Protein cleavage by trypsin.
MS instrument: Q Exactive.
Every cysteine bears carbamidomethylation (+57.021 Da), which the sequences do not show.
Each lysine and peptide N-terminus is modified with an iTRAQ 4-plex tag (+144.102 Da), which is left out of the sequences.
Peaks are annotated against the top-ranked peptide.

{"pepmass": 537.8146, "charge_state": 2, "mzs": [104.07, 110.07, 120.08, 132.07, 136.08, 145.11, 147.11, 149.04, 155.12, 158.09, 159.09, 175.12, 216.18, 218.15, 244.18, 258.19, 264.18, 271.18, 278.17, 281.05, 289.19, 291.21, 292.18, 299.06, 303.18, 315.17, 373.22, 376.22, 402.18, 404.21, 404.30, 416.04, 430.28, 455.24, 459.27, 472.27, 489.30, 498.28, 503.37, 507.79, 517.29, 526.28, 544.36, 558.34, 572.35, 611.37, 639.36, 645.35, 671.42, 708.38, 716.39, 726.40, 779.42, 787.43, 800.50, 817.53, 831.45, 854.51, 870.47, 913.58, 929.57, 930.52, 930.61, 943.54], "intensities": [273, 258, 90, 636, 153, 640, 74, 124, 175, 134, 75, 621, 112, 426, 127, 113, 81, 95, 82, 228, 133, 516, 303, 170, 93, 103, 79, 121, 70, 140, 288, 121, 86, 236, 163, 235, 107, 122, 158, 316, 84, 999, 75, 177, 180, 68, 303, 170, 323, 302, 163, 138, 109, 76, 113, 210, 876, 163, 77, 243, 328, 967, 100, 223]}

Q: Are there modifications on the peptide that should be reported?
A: No.

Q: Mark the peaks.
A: 175.12 -> y1+; 430.28 -> y4+; 558.34 -> y5+; 671.42 -> y6+; 831.45 -> y7+; 244.18 -> b1+; 404.21 -> b2+; 517.29 -> b3+; 645.35 -> b4+; 716.39 -> b5+; 787.43 -> b6+; 158.09 -> y1-NH3+; 271.18 -> y2-NH3+; 216.18 -> a1+; 376.22 -> a2+; 489.30 -> a3+; 402.18 -> int. CLQ; 145.11 -> intact tag

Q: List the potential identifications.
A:
  VCLQAALR 0.99

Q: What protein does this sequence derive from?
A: Piwi-like protein 1 (Piwil1, Q9JMB7), residues 678 to 685.

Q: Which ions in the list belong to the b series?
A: b1, b2, b3, b4, b5 and b6.

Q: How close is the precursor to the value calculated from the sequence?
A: Since the calculated m/z is 537.8141, the error works out to +0.8 ppm.